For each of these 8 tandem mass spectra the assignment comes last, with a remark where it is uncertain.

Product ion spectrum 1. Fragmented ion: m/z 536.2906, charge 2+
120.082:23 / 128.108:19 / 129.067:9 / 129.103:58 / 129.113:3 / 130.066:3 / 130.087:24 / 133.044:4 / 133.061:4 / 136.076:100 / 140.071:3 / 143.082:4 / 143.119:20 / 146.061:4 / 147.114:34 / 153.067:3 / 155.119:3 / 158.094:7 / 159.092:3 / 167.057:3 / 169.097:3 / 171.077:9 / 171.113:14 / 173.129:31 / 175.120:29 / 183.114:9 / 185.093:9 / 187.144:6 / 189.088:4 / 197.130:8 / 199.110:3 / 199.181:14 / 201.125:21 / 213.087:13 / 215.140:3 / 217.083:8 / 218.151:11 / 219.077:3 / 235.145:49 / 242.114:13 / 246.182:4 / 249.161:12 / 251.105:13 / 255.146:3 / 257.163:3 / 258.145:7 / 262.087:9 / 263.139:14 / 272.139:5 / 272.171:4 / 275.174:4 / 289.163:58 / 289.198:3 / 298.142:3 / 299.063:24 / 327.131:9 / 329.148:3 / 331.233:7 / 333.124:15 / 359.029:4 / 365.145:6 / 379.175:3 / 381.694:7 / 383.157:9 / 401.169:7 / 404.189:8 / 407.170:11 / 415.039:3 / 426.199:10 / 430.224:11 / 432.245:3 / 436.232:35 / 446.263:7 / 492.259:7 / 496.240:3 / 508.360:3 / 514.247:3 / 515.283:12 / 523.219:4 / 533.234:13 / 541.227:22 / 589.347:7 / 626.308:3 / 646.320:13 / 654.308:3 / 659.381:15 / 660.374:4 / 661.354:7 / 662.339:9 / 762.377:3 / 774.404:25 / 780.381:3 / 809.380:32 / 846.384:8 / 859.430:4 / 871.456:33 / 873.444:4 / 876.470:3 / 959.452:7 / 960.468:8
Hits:
- VTPN[+0.9840]NVDIAK [probable, 95%]
Chemical formula: C46H78N12O17
Marked peaks:
* 147.114 = y1
* 218.151 = y2
* 331.233 = y3
* 446.263 = y4
* 659.381 = y6
* 774.404 = y7
* 871.456 = y8
* 436.232 = y8 2+
* 201.125 = b2
* 129.103 = y1-H2O
* 130.087 = y1-NH3
* 183.114 = b2-H2O
* 173.129 = a2
* 327.131 = int. PN[+0.9840]N
* 329.148 = int. N[+0.9840]NV
* 426.199 = int. PN[+0.9840]NV
* 541.227 = int. PN[+0.9840]NVD
* 654.308 = int. PN[+0.9840]NVDI

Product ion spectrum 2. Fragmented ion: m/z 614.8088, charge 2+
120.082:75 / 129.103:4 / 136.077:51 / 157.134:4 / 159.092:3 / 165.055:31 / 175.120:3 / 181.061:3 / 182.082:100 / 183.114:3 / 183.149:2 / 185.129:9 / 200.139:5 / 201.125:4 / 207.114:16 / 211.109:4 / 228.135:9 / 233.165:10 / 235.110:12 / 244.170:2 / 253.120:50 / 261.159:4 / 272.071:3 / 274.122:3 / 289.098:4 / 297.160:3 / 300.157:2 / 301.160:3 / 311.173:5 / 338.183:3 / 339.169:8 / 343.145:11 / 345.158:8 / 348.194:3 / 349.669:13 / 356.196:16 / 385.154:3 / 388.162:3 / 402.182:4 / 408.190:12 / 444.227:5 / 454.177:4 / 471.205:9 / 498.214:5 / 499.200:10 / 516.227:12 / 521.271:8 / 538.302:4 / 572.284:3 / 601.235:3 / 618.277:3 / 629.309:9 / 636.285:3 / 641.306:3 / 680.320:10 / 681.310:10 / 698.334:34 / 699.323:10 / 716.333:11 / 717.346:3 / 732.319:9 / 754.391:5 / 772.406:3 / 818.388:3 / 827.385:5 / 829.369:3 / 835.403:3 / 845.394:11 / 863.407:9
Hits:
- QVQC[+57.0215]ISFIAY [confident, 99%]
Chemical formula: C56H85N13O16S
Marked peaks:
* 182.082 = y1
* 253.120 = y2
* 228.135 = b2
* 356.196 = b3
* 516.227 = b4
* 629.309 = b5
* 716.333 = b6
* 863.407 = b7
* 235.110 = y2-H2O
* 348.194 = y3-H2O
* 211.109 = b2-NH3
* 338.183 = b3-H2O
* 339.169 = b3-NH3
* 498.214 = b4-H2O
* 499.200 = b4-NH3
* 698.334 = b6-H2O
* 699.323 = b6-NH3
* 845.394 = b7-H2O
* 200.139 = a2
* 157.134 = int. IA-CO
* 183.114 = int. IS-H2O
* 185.129 = int. IA
* 201.125 = int. IS
* 233.165 = int. FI-CO
* 261.159 = int. FI
* 274.122 = int. C[+57.0215]I
* 289.098 = int. QC[+57.0215]
* 402.182 = int. QC[+57.0215]I
* 120.082 = imm(F)
* 136.077 = imm(Y)

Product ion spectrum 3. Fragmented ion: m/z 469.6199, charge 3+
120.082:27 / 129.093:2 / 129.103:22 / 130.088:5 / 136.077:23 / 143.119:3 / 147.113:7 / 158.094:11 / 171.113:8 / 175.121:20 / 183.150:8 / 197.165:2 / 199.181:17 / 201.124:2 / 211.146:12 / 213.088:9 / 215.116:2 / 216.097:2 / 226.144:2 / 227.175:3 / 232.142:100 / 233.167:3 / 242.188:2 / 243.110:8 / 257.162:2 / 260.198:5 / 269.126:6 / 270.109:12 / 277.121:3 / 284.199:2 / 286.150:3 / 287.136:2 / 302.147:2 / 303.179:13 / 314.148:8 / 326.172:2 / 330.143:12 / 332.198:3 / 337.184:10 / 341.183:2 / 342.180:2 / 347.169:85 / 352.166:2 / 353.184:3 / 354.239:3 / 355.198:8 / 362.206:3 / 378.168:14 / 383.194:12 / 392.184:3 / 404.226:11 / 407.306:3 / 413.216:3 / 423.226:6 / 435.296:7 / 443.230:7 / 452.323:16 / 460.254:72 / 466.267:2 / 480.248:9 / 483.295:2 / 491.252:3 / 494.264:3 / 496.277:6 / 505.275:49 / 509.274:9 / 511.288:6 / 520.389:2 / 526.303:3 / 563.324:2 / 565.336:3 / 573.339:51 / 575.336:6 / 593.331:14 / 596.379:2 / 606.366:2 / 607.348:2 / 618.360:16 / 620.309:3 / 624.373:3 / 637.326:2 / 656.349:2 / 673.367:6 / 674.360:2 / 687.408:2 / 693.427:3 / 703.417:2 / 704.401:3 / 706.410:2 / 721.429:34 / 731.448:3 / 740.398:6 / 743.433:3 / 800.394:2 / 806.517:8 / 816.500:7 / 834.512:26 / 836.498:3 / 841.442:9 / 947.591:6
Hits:
- KLPLPDGILIN[+0.9840]GR [confident, 99%]
Chemical formula: C64H111N17O18
Marked peaks:
* 175.121 = y1
* 232.142 = y2
* 347.169 = y3
* 460.254 = y4
* 573.339 = y5
* 242.188 = b2
* 452.323 = b4
* 721.429 = b7
* 834.512 = b8
* 947.591 = b9
* 158.094 = y1-NH3
* 215.116 = y2-NH3
* 330.143 = y3-NH3
* 443.230 = y4-NH3
* 841.442 = y8-NH3
* 435.296 = b4-NH3
* 703.417 = b7-H2O
* 704.401 = b7-NH3
* 816.500 = b8-H2O
* 806.517 = a8
* 143.119 = int. GI-CO
* 171.113 = int. GI
* 183.150 = int. LP-CO
* 199.181 = int. IL-CO
* 211.146 = int. LP
* 213.088 = int. PD
* 227.175 = int. IL
* 270.109 = int. PDG
* 284.199 = int. GIL
* 326.172 = int. LPD
* 383.194 = int. LPDG
* 423.226 = int. PLPD
* 480.248 = int. PLPDG
* 496.277 = int. PDGIL
* 593.331 = int. PLPDGI

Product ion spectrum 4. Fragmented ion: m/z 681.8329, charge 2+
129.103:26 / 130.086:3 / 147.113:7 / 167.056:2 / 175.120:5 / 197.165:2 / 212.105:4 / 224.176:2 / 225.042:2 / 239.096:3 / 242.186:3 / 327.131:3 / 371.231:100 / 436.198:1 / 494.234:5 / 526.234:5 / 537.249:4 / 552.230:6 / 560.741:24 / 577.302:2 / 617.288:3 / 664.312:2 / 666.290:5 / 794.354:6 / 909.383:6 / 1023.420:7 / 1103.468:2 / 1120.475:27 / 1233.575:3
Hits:
- KLPNDQETTC[+57.0215]R as its M+1 isotope [confident, 99%]
Chemical formula: C54H92N18O21S
Marked peaks:
* 175.120 = y1
* 436.198 = y3
* 537.249 = y4
* 666.290 = y5
* 794.354 = y6
* 909.383 = y7
* 1023.420 = y8
* 1120.475 = y9
* 560.741 = y9 2+
* 1233.575 = y10
* 617.288 = y10 2+
* 242.186 = b2
* 1103.468 = y9-NH3
* 552.230 = y9-NH3 2+
* 224.176 = b2-H2O
* 327.131 = int. PND

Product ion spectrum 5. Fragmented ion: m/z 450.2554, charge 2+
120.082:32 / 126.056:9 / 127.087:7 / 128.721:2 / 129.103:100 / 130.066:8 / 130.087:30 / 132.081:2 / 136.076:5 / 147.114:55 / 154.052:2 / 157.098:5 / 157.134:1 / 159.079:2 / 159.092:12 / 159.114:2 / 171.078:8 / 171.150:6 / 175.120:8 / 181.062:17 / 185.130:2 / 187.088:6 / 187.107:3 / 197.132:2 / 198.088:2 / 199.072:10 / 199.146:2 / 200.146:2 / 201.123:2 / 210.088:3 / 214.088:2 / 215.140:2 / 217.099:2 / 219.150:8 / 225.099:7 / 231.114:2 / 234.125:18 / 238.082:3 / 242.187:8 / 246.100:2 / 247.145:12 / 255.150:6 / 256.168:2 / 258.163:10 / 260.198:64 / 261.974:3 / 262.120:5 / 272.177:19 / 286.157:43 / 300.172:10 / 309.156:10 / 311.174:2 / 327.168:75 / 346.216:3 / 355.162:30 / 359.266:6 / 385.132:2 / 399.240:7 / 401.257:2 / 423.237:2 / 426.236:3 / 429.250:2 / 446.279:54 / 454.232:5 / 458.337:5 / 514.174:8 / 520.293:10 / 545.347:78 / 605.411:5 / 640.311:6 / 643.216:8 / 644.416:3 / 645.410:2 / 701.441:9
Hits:
- [-18.0106]-ESGVVWLK [likely, 75%]
Marked peaks:
* 147.114 = y1
* 260.198 = y2
* 446.279 = y3
* 545.347 = y4
* 644.416 = y5
* 701.441 = y6
* 199.072 = b2
* 355.162 = b4
* 454.232 = b5
* 640.311 = b6
* 129.103 = y1-H2O
* 130.087 = y1-NH3
* 242.187 = y2-H2O
* 429.250 = y3-NH3
* 181.062 = b2-H2O
* 238.082 = b3-H2O
* 171.078 = a2
* 327.168 = a4
* 426.236 = a5
* 157.098 = int. GV
* 171.150 = int. VV-CO
* 199.146 = int. VV
* 256.168 = int. GVV
* 258.163 = int. VW-CO
* 272.177 = int. WL-CO
* 286.157 = int. VW
* 300.172 = int. WL
* 399.240 = int. VWL
* 159.092 = imm(W)

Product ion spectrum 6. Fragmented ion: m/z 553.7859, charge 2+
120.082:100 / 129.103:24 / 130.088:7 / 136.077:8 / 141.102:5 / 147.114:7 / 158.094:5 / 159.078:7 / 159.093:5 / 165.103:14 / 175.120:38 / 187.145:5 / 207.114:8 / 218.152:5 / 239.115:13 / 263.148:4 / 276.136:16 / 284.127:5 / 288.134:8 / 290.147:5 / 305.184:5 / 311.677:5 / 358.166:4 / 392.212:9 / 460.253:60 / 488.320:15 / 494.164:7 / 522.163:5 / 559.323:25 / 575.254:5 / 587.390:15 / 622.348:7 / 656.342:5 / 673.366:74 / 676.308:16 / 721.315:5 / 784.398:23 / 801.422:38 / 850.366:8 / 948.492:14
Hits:
- ASFQNVGLDR [confident, 99%]
Chemical formula: C47H75N15O16
Marked peaks:
* 175.120 = y1
* 290.147 = y2
* 460.253 = y4
* 559.323 = y5
* 673.366 = y6
* 801.422 = y7
* 948.492 = y8
* 159.078 = b2
* 158.094 = y1-NH3
* 656.342 = y6-NH3
* 784.398 = y7-NH3
* 392.212 = y7-H2O 2+
* 288.134 = b3-H2O
* 276.136 = int. FQ
* 120.082 = imm(F)

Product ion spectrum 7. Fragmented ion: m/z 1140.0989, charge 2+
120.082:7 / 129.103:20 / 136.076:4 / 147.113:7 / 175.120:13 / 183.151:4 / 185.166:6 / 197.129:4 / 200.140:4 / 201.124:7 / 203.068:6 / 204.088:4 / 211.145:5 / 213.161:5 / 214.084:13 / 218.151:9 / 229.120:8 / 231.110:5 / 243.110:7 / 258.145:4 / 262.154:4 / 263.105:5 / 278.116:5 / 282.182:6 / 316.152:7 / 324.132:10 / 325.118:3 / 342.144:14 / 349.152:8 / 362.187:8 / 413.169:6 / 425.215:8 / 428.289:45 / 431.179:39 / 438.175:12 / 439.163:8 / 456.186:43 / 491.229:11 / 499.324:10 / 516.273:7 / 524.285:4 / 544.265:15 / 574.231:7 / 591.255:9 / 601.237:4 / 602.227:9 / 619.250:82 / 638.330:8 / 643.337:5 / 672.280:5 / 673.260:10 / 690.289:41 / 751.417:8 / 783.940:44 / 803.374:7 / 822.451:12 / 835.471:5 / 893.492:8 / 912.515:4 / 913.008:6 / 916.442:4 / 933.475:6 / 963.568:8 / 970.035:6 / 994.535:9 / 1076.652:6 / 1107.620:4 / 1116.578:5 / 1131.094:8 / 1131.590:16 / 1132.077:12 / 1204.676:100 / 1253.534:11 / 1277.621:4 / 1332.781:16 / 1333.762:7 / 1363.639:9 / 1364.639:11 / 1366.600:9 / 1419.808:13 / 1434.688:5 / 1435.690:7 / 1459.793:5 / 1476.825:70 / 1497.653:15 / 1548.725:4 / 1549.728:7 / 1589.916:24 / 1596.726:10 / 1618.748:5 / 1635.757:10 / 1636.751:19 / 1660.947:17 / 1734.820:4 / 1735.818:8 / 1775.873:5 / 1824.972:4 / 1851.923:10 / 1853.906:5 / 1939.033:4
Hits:
- [+27.9949]-NAQNYAIGSKPLTAALNVYSR [probable, 85%]
Chemical formula: C100H159N29O32
Marked peaks:
* 175.120 = y1
* 262.154 = y2
* 425.215 = y3
* 524.285 = y4
* 638.330 = y5
* 751.417 = y6
* 822.451 = y7
* 893.492 = y8
* 994.535 = y9
* 1107.620 = y10
* 1204.676 = y11
* 1332.781 = y12
* 1419.808 = y13
* 1476.825 = y14
* 1589.916 = y15
* 1660.947 = y16
* 912.515 = y17 2+
* 214.084 = b2
* 342.144 = b3
* 456.186 = b4
* 619.250 = b5
* 690.289 = b6
* 803.374 = b7
* 643.337 = b12 2+
* 1459.793 = y14-NH3
* 324.132 = b3-H2O
* 325.118 = b3-NH3
* 438.175 = b4-H2O
* 439.163 = b4-NH3
* 601.237 = b5-H2O
* 602.227 = b5-NH3
* 672.280 = b6-H2O
* 673.260 = b6-NH3
* 591.255 = a5
* 1131.094 = p-H2O 2+
* 1131.590 = p-NH3 2+
* 183.151 = int. PL-CO
* 211.145 = int. PL
* 243.110 = int. QN
* 258.145 = int. IGS
* 278.116 = int. NY
* 349.152 = int. NYA
* 136.076 = imm(Y)

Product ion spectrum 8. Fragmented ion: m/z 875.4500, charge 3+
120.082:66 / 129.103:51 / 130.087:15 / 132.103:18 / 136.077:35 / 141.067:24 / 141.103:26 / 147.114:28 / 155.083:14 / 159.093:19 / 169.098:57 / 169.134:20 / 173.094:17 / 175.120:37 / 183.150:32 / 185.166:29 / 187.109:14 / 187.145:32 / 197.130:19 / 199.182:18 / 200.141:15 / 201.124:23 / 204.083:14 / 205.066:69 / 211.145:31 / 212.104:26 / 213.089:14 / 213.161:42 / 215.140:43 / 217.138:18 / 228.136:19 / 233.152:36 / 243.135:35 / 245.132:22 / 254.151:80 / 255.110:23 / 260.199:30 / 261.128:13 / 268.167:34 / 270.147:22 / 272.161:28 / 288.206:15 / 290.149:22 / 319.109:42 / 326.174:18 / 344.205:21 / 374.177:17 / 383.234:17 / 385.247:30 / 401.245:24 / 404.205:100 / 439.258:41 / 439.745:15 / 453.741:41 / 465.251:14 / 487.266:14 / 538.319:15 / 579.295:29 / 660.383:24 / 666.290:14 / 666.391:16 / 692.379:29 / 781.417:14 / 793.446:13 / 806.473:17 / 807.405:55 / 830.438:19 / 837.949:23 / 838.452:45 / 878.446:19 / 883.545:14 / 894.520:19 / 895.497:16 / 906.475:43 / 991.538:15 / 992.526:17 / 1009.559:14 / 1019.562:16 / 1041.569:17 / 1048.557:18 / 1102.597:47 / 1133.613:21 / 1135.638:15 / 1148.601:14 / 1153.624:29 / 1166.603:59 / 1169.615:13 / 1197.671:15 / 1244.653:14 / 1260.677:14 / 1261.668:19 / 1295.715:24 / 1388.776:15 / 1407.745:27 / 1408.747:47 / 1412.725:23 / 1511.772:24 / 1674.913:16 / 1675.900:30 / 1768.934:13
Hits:
- M[+15.9949]GNPLLDVSAVVDQQFLDKYDIK [confident, 99%]
Chemical formula: C117H186N28O38S
Marked peaks:
* 147.114 = y1
* 260.199 = y2
* 666.391 = y5
* 781.417 = y6
* 1041.569 = y8
* 1169.615 = y9
* 1412.725 = y11
* 1511.772 = y12
* 1768.934 = y15
* 1048.557 = y18 2+
* 1153.624 = y20 2+
* 205.066 = b2
* 319.109 = b3
* 129.103 = y1-H2O
* 130.087 = y1-NH3
* 141.067 = b2-CH4SO
* 255.110 = b3-CH4SO
* 465.251 = b5-CH4SO
* 120.082 = imm(F)
* 136.077 = imm(Y)

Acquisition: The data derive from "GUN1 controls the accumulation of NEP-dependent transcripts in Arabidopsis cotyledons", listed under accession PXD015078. The sample derives from Arabidopsis thaliana. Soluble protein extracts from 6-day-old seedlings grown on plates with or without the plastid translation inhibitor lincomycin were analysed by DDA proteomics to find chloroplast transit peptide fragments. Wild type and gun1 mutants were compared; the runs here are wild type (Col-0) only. The peptides come from proteins digested with trypsin. Instrument of acquisition: Q Exactive.